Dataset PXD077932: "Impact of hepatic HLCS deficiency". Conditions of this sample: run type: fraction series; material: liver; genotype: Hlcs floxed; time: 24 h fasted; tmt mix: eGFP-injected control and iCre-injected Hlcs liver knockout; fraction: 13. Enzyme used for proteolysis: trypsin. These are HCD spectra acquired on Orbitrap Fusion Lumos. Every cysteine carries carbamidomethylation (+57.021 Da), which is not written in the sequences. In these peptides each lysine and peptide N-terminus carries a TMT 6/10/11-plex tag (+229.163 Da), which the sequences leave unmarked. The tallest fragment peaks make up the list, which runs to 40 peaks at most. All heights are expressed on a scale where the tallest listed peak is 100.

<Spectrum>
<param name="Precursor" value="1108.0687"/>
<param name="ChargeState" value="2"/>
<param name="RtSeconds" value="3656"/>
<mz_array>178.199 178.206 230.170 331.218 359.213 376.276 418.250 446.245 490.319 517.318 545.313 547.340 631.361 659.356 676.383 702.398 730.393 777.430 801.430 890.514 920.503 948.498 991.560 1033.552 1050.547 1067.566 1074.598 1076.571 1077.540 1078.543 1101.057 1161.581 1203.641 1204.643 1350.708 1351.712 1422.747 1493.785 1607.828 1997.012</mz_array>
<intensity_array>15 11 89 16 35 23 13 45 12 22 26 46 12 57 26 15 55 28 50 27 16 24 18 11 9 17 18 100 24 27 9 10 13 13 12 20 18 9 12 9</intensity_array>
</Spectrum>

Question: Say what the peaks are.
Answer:
230.170 → intact tag
659.356 → b4
730.393 → b5
801.430 → b6
547.340 → y3
446.245 → b2
359.213 → b1
777.430 → y5
1078.543 → b8 isotope
890.514 → y6
545.313 → b3
676.383 → y4
1077.540 → b8
948.498 → b7
376.276 → y1
517.318 → a3
1074.598 → y8-CH4SO
991.560 → y7
331.218 → a1
920.503 → a7
702.398 → a5
1204.643 → y9-CH4SO isotope
1203.641 → y9-CH4SO
418.250 → a2
631.361 → a4
490.319 → y2
1350.708 → y10-CH4SO

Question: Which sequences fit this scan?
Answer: ESVNAAFEM[Oxidation]TLTEGNK
Chance of being right: 99%

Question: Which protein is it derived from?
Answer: Enoyl-CoA hydratase, mitochondrial (Echs1, Q8BH95), residues 242 to 257.

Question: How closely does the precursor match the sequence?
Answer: The m/z calculates to 1108.0695, so the error is -0.7 ppm.

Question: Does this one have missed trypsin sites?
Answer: None present.